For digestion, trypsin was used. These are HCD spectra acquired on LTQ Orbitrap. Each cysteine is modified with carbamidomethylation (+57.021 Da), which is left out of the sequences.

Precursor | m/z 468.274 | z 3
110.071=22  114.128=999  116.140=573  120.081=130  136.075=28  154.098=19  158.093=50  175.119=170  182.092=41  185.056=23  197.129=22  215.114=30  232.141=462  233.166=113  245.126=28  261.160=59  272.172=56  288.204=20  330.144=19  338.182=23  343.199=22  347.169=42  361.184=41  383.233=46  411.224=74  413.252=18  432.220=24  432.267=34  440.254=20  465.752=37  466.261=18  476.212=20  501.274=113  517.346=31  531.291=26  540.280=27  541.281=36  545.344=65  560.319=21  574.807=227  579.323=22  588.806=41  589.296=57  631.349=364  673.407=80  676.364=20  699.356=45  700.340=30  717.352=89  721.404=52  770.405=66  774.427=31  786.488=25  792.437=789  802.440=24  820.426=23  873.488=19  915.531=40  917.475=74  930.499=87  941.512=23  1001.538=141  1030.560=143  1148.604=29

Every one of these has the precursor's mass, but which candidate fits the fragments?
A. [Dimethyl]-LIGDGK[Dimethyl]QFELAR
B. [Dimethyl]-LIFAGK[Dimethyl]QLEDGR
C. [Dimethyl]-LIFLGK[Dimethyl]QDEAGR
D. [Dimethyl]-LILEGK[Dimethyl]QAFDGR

The answer is B. Totals of matched b and y ions: 6 for A, 14 for B, 8 for C and 6 for D.

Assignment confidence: very likely, 90%
Explained peaks:
175.119: y1
232.141: y2
347.169: y3
476.212: y4
589.296: y5
717.352: y6
873.488: y7
930.499: y8
465.752: y8²⁺
1001.538: y9
501.274: y9²⁺
1148.604: y10
574.807: y10²⁺
631.349: y11²⁺
158.093: y1-NH3
215.114: y2-NH3
330.144: y3-NH3
114.128: a1
233.166: int. IF-CO
261.160: int. IF
413.252: int. AGK[Dimethyl]Q
120.081: Imm-F